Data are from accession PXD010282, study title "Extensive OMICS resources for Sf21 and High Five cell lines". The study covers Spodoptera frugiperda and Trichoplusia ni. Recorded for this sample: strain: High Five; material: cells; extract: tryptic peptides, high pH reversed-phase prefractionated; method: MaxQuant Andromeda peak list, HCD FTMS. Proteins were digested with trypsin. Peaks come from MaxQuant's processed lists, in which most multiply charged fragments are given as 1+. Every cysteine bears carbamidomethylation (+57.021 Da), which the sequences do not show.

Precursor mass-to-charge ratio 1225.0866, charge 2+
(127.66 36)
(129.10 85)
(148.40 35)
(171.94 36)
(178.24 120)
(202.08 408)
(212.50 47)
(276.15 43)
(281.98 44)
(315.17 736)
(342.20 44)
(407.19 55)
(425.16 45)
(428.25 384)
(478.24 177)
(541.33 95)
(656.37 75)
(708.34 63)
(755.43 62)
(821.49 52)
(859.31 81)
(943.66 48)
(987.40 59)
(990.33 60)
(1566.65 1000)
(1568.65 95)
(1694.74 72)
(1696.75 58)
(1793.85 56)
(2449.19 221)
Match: SNIILDVKPWDDETDMVAMEK
P(correct): 0.99
Not ruled out: none
Modified residues: none | Elemental formula: C106H169N25O37S2 | Theoretical neutral mass: 2448.1553 Da | Error: +1.4 ppm | Share of listed intensity explained: 75% | Order not shown by the fragments: S1-N2, P9-D15, M16-V17, E20-K21
Marked peaks: 276.15 -> y2+ +EK, 407.19 -> y3+ +M, 478.24 -> y4+ +A, 708.34 -> y6+ +MV, 1566.65 -> y13+, 1694.74 -> y14+ +K, 202.08 -> b2+ +SN, 315.17 -> b3+ +I, 428.25 -> b4+ +I, 541.33 -> b5+ +L, 656.37 -> b6+ +D, 755.43 -> b7+ +V, 129.10 -> y1-H2O+, 342.20 -> int(ILD)